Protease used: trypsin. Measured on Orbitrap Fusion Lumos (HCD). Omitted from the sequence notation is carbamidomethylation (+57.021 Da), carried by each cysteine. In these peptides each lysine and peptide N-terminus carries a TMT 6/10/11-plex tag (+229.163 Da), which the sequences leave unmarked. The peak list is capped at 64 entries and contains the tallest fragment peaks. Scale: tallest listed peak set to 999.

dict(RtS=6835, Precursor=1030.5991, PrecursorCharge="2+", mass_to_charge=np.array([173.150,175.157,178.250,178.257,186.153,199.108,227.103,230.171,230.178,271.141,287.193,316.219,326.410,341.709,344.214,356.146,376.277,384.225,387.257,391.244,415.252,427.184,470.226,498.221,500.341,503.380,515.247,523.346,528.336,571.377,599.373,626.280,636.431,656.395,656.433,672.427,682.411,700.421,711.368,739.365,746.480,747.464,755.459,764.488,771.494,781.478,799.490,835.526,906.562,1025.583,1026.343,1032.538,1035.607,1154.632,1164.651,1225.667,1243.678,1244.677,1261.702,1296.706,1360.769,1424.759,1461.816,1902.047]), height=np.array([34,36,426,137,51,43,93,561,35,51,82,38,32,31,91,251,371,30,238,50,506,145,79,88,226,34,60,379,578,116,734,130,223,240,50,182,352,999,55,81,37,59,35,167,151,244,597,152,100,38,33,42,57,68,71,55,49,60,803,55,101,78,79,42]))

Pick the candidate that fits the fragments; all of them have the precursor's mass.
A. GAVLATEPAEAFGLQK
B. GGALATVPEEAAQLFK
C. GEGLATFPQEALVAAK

Chosen: B (GGALATVPEEAAQLFK).

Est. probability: 99%
Annotated peaks: 376.277 y1 +K | 523.346 y2 +F | 636.431 y3 +L | 764.488 y4 +Q | 835.526 y5 +A | 906.562 y6 +A | 1035.607 y7 +E | 1164.651 y8 +E | 1261.702 y9 +P | 1360.769 y10 +V | 1461.816 y11 +T | 287.193 b1 +G | 344.214 b2 +G | 415.252 b3 +A | 528.336 b4 +L | 599.373 b5 +A | 700.421 b6 +T | 799.490 b7 +V | 1025.583 b9 +PE | 1154.632 b10 +E | 1225.667 b11 +A | 1296.706 b12 +A | 1424.759 b13 +Q | 746.480 y4-H2O | 747.464 y4-NH3 | 1244.677 y9-NH3 | 682.411 b6-H2O | 781.478 b7-H2O | 316.219 a2 | 387.257 a3 | 500.341 a4 | 571.377 a5 | 672.427 a6 | 771.494 a7 | 199.108 int. PE-CO | 227.103 int. PE | 271.141 int. AAQ | 356.146 int. PEE | 384.225 int. AAQL | 427.184 int. PEEA | 498.221 int. PEEAA | 626.280 int. PEEAAQ | 230.171 tag ion